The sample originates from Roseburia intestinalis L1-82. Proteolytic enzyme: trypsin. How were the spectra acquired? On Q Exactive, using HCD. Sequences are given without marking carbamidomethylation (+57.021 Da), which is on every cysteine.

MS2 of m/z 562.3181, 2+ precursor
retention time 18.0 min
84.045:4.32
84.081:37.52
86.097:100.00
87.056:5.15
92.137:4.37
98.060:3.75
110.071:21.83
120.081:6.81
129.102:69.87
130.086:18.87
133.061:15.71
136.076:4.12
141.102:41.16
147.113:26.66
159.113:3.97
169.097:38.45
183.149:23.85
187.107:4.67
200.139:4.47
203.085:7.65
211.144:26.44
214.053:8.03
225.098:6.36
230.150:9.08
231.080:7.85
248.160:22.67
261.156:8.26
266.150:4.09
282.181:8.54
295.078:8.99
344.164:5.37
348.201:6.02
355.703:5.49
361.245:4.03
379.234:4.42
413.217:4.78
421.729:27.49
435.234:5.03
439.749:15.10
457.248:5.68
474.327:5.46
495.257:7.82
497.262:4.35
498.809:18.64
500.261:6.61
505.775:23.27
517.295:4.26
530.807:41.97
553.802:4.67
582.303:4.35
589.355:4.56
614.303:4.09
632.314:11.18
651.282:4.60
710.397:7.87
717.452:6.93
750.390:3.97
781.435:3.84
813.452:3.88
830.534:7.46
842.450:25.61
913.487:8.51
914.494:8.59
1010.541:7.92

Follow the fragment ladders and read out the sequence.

Given a precursor m/z of 562.3181 and a charge of 2+, the neutral mass equals 1122.622 Da.

For the y series, read from the C-terminus and start from water plus a proton (19.018):
y1 133.061: +114.043 = N
y2 261.156: +128.095 = K
y4 495.257: +234.101 = a gap consistent with A + Y, or F + S, or H + P
y5 632.314: +137.057 = H
y7 842.450: +210.136 = a gap consistent with L/I + P
y8 913.487: +71.037 = A
y9 1010.541: +97.054 = P
Last y ion to whole peptide (MH+): 113.09 = L/I

We read the b series from the N-terminus, starting from a proton (1.007):
b2 211.144: +210.137 = a gap consistent with L/I + P
b3 282.181: +71.037 = A
b4 379.234: +97.053 = P

Joining the ladders at b 379.234 and y 632.314: 113.09 = L/I

Result: LPAPLH[234.101]KN, incomplete where a mass is shown. Each L may be isoleucine.

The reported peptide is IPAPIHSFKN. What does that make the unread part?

Gap 234.101 -> SF (234.100)
The whole peptide comes to 1122.619 Da, against 1122.622 measured.

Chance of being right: 99%
Assignments:
- 84.081: immonium K-NH3
- 86.097: immonium L/I
- 87.056: immonium N
- 110.071: immonium H
- 120.081: immonium F
- 133.061: y1
- 141.102: PA-CO internal
- 169.097: PA internal
- 183.149: a2
- 211.144: b2
- 225.098: HS internal
- 261.156: y2
- 266.150: PAP internal
- 282.181: b3
- 348.201: PIH internal
- 379.234: b4
- 413.217: y7-NH3++
- 421.729: y7++
- 435.234: PIHS internal
- 457.248: y8++
- 495.257: y4
- 497.262: y9-NH3++
- 500.261: HSFK internal
- 505.775: y9++
- 553.802: parent-NH3++
- 582.303: PIHSF internal
- 614.303: y5-H2O
- 632.314: y5
- 710.397: PIHSFK internal
- 842.450: y7
- 913.487: y8
- 914.494: y8 isotope
- 1010.541: y9
Another precursor seems to contribute: M[+15.9949]M[+15.9949]IKDILTK [z=2] - y1 147.113, y2 248.160, b2 295.078, y3 361.245, y4 474.327, y5 589.355, b5 651.282, y6 717.452, y7 830.534